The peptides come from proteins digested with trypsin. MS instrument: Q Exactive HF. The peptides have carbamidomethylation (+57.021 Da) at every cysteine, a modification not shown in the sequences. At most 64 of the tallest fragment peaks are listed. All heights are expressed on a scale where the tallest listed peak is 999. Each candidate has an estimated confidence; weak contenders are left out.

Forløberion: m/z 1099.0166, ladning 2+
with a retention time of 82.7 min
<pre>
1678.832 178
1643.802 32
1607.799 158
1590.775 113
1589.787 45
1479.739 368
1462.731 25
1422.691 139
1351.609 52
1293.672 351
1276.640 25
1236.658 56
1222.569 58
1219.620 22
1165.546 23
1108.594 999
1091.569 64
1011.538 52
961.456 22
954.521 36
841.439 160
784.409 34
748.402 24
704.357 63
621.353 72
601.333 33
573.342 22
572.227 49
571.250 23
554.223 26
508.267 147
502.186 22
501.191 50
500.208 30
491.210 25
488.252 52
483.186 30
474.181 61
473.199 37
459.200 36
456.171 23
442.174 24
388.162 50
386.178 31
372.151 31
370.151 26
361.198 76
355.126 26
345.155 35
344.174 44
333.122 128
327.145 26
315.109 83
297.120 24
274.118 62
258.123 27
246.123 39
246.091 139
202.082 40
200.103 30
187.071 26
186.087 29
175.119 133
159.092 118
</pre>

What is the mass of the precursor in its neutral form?
The m/z less the proton mass (1.00728), all multiplied by 2, is 2196.019 Da.

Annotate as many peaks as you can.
{"y9+": 1108.594, "y13+": 1479.739, "y11+": 1293.672, "y15+": 1678.832, "y6+": 841.439, "y14+": 1607.799, "y3+": 508.267, "b2+": 246.091, "y1+": 175.119, "b3+": 333.122, "immonium W": 159.092, "y14-NH3+": 1590.775, "b3-H2O+": 315.109, "y2+": 361.198, "y4+": 621.353, "y9-NH3+": 1091.569, "int(SW)": 274.118, "y10+": 1236.658, "int(PGLGY)": 488.252, "y8+": 1011.538, "int(NSW)": 388.162, "b4-H2O+": 501.191, "b5-H2O+": 572.227, "y14-H2O+": 1589.787, "y2-NH3+": 344.174, "int(NS)": 202.082, "int(SW-CO)": 246.123, "y7+": 954.521, "int(NSWA)": 459.200, "int(SWA)": 345.155, "y5+": 784.409, "int(PGLGYI)": 601.333, "int(QGEG)": 372.151, "int(AQ)": 200.103, "int(QG)": 186.087, "int(WA)": 258.123, "int(SWA-H2O)": 327.145, "int(GE)": 187.071, "int(NSW-H2O)": 370.151, "y11-NH3+": 1276.640, "y10-NH3+": 1219.620}

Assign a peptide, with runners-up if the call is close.
MNSWAQGEGQPGLGYIFWR [0.99]

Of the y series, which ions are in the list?
y1, y2, y3, y4, y5, y6, y7, y8, y9, y10, y11, y13, y14 and y15.

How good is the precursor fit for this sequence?
Calculated m/z 1099.0178 implies an error of -1.1 ppm.

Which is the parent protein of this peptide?
Aspartate--tRNA(Asp/Asn) ligase (aspS, N0B6J5, Hyphomicrobium denitrificans), residues 343 to 361.

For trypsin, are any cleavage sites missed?
None.